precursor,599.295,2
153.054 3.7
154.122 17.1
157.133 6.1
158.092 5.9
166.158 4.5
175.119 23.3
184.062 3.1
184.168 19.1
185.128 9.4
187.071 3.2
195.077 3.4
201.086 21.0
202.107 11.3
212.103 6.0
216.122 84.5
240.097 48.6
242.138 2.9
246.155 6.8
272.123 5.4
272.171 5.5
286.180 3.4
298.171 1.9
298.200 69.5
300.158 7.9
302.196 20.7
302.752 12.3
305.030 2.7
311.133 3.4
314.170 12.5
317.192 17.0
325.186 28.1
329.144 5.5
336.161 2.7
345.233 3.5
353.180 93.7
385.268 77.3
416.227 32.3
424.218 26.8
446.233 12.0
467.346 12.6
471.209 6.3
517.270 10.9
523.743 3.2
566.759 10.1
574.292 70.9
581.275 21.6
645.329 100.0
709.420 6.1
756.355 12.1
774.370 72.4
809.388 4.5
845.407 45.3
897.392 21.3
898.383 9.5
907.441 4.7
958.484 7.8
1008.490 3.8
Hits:
#1 [Gln->pyro-Glu]-QQLAEAGAEAAR, almost certain
Mods: cyclisation to pyroglutamate on the N-terminus
Elemental formula: C49H80N16O19
Share of listed intensity explained: 56%
Taxon: Chlamydomonas reinhardtii
Precursor neutral mass: 1196.575 Da
Order not fixed by the main ion series: Q1-Q2
Identified fragments: 157.133 internal-LA-CO, 158.092 y1-NH3, 175.119 y1, 185.128 internal-LA, 201.086 internal-AE, 212.103 a2, 240.097 b2, 246.155 y2, 272.123 internal-AEA, 314.170 internal-LAE, 317.192 y3, 325.186 a3, 329.144 internal-AEAG, 353.180 b3, 424.218 b4, 446.233 y4, 517.270 y5, 574.292 y6, 645.329 y7, 756.355 y8-H2O, 774.370 y8, 845.407 y9, 958.484 y10

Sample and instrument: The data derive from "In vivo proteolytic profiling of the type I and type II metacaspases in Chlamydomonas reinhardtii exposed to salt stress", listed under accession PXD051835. The biological material was derived from Chlamydomonas reinhardtii. Recorded for this sample: material: cells; extract: N-terminal peptides enriched by strong cation exchange; mix: wild type (light label) and metacaspase mutant (heavy label). Proteins were proteolysed with trypsin. Data were collected with HCD fragmentation on Q Exactive HF.